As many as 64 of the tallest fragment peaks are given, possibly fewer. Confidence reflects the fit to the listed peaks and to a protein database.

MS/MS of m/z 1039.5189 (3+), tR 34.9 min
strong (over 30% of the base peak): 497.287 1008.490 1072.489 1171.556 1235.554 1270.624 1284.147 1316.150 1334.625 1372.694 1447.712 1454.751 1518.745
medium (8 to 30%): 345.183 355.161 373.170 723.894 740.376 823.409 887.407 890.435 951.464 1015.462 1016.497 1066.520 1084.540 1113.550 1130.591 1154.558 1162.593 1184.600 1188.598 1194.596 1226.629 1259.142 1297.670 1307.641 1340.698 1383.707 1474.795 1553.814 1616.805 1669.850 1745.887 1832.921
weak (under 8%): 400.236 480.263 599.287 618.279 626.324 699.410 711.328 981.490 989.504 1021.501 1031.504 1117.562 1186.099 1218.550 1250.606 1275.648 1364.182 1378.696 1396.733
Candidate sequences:
- ESGVINEQNLAESKVALVYGQM(ox)NEPPGAR: 0.50
- ESGVINEQNIAESKVALVYGQM(ox)NEPPGAR: 0.50
These differ only by I and L, which have the same mass.
Ion assignments under the best match: 355.16 is b_4-H2O, 373.17 is b_4, 400.24 is y_4, 480.26 is y_5-NH3, 497.29 is y_5, 618.28 is y_11++, 626.32 is y_6, 711.33 is b_7-H2O, 740.38 is y_7, 823.41 is y_8-CH4SO, 887.41 is y_8, 951.46 is y_9-CH4SO, 981.49 is y_18++, 1008.49 is y_19-NH3++, 1015.46 is y_9, 1066.52 is b_10-H2O, 1072.49 is y_10, 1084.54 is b_10, 1130.59 is y_21++, 1171.56 is y_11-CH4SO, 1186.10 is y_22-NH3++, 1194.60 is y_22++, 1235.55 is y_11, 1250.61 is y_23-NH3++, 1259.14 is y_23++, 1270.62 is y_12-CH4SO, 1284.15 is y_24-CH4SO++, 1307.64 is y_24-NH3++, 1316.15 is y_24++, 1334.63 is y_12, 1340.70 is y_25-CH4SO++, 1364.18 is y_25-NH3++, 1372.69 is y_25++, 1383.71 is y_13-CH4SO, 1447.71 is y_13, 1454.75 is y_14-CH4SO, 1518.75 is y_14, 1553.81 is y_15-CH4SO, 1669.85 is b_16, 1745.89 is y_16, 1832.92 is y_17

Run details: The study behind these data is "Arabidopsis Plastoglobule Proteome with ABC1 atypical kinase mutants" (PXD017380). The sample comes from Arabidopsis thaliana. Sample details: strain: Col-0; time: 2.5 weeks growth; medium: soil, 16 hour photoperiod. Peptides were produced with trypsin as the protease. The measurements were made on Q Exactive.